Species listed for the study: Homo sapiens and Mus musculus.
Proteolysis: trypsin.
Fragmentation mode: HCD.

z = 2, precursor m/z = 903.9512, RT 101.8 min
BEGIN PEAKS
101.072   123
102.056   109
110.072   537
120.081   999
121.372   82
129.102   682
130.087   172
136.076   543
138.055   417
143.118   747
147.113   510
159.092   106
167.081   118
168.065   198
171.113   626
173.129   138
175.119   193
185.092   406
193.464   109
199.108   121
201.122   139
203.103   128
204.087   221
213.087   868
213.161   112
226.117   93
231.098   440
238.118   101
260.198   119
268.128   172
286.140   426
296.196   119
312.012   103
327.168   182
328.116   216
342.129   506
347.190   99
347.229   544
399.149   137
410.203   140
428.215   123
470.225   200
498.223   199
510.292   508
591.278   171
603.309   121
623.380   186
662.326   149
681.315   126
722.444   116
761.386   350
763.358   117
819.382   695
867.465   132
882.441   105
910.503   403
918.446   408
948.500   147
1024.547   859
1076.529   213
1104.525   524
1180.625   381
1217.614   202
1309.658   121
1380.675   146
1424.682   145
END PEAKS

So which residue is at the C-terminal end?
K, lysine.

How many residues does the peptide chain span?
It contains 17 residues.

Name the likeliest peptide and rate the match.
- AVDPDEGVNGMVLYSLK (very strong)

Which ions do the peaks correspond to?
147.11 [y1], 260.20 [y2], 347.23 [y3], 510.29 [y4], 623.38 [y5], 722.44 [y6], 910.50 [y8], 1024.55 [y9], 1180.63 [y11], 1309.66 [y12], 1424.68 [y13], 761.39 [y14++], 171.11 [b2], 286.14 [b3], 498.22 [b5], 129.10 [y1-H2O], 130.09 [y1-NH3], 268.13 [b3-H2O], 143.12 [a2], 470.23 [a5], 328.12 [DPD internal], 342.13 [PDE internal], 399.15 [PDEG internal], 102.06 [Imm-E], 136.08 [Imm-Y]

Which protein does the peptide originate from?
Protocadherin Fat 4 (FAT4, Q6V0I7, Homo sapiens), residues 917 to 933.

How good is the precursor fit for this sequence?
The m/z should be 903.9508 in theory, so the error is +0.5 ppm.